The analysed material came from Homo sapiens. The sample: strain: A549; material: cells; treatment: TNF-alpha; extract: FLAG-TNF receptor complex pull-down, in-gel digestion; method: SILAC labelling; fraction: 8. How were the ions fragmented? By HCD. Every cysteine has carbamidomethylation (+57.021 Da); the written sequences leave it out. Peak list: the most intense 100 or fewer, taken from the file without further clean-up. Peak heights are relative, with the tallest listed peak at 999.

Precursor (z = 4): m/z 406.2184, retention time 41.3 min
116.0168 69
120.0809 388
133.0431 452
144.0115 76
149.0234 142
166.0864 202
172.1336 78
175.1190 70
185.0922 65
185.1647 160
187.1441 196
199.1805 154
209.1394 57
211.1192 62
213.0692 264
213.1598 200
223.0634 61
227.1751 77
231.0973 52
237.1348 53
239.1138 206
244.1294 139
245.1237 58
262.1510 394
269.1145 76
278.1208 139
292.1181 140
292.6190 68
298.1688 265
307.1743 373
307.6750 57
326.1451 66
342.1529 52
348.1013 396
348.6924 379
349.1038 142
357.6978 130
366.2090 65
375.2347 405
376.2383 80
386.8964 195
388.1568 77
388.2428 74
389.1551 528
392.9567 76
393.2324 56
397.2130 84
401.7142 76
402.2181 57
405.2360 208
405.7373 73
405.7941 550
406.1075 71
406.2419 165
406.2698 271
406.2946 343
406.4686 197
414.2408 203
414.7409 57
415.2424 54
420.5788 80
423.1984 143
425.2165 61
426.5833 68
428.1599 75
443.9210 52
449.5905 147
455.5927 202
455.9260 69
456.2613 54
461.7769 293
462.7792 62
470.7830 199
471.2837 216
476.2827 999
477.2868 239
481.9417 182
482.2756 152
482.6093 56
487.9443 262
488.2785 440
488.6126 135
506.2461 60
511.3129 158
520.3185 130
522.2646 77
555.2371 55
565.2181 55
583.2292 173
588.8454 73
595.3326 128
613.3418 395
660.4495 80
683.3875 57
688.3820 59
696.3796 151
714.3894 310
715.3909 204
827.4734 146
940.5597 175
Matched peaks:
- 175.12: y1
- 262.15: y2
- 375.23: y3
- 476.28: y4
- 613.34: y5
- 307.17: y5^2
- 714.39: y6
- 357.70: y6^2
- 827.47: y7
- 414.24: y7^2
- 940.56: y8
- 470.78: y8^2
- 520.32: y9^2
- 588.85: y10^2
- 426.58: y11^3
- 455.59: y12^3
- 487.94: y13^3
- 366.21: y13^4
- 583.23: b5
- 292.12: b5^2
- 245.12: y2-17
- 595.33: y5-18
- 298.17: y5-18^2
- 696.38: y6-18
- 348.69: y6-18^2
- 461.78: y8-18^2
- 511.31: y9-18^2
- 428.16: b4-18
- 565.22: b5-18
- 133.04: a1
- 555.24: a5
- 401.71: prec-18^4
- 185.09: internal-PS
- 185.16: internal-VL-28
- 199.18: internal-LL-28
- 209.14: internal-HV-28
- 211.12: internal-TH-28
- 213.16: internal-VL
- 227.18: internal-LL
- 237.13: internal-HV
- 239.11: internal-TH
- 326.15: internal-STH
- 423.20: internal-PSTH
- 425.22: internal-STHV
- 522.26: internal-PSTHV
- 292.62: b5^2 13C
- 307.68: y5^2 13C
- 376.24: y3 13C
- 414.74: y7^2 13C
- 415.24: y7^2 13C2
- 455.93: y12^3 13C
- 456.26: y12^3 13C2
- 471.28: y8^2 13C
- 477.29: y4 13C
- 488.28: y13^3 13C
- 488.61: y13^3 13C2
- 715.39: y6 13C
Match: CPSTHVLLTHTISR
Estimated probability: 99%
Modified residues: only the fixed ones; Stretches of unproven order: none